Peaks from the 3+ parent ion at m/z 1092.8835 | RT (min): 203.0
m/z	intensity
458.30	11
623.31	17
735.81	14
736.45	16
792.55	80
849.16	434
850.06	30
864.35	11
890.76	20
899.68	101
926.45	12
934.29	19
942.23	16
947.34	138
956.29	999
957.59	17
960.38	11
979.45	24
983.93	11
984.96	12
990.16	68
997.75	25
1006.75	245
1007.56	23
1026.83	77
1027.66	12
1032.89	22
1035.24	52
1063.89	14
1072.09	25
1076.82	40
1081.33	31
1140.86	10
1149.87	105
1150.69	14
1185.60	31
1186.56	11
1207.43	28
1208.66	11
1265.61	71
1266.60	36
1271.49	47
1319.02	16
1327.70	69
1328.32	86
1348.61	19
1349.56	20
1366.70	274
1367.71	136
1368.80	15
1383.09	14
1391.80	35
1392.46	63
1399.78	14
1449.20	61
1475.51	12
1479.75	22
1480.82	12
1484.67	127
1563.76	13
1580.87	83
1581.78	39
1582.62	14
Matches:
1. (+229.16)-IDEPLEGSEDRIITITGTQDQIQNAQY, 0.99
PTMs: a TMT 6/10/11-plex tag on the N-terminus; Formula: C137[13C]4H227N36[15N]O52; Intensity explained: 79%; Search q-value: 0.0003; From protein: Heterogeneous nuclear ribonucleoprotein K (Hnrnpk, P61980); Protein positions: 423-449; Observed mass: 3275.629 Da; Peptide ends: one end was not made by the enzyme; Residues the ladder does not order: I1-I12, T18-Q19, N24-A25, Q26-Y27
Annotated peaks: 956.29: b15^2+, 849.16: b13^2+, 1366.70: y12, 1006.75: b16^2+, 947.34: b15-H2O^2+, 1367.71: y12 isotope, 1484.67: b25^2+, 1149.87: b19^2+, 899.68: b14^2+, 1580.87: y14, 792.55: b12^2+, 1265.61: y11, 1327.70: b22^2+, 1035.24: b17^2+, 1271.49: b21^2+, 1076.82: b18-H2O^2+, 1581.78: y14 isotope, 1266.60: y11 isotope, 1391.80: b23^2+, 1207.43: b20^2+, 997.75: b16-H2O^2+, 979.45: y8, 1479.75: y13, 890.76: b14-H2O^2+, 1349.56: y12-NH3, 1480.82: y13 isotope

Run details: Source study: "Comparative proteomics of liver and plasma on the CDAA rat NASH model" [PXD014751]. Sample organism: Rattus norvegicus. The sample: strain: Han Wistar (RjHan:WI); time: 12 weeks on diet; diet: CDAA and CSAA animals mixed in one TMT plex. The digesting enzyme was trypsin. MS/MS on Orbitrap Fusion Lumos, fragmentation by CID. Fragment masses are of low resolution, good to about 0.5 m/z.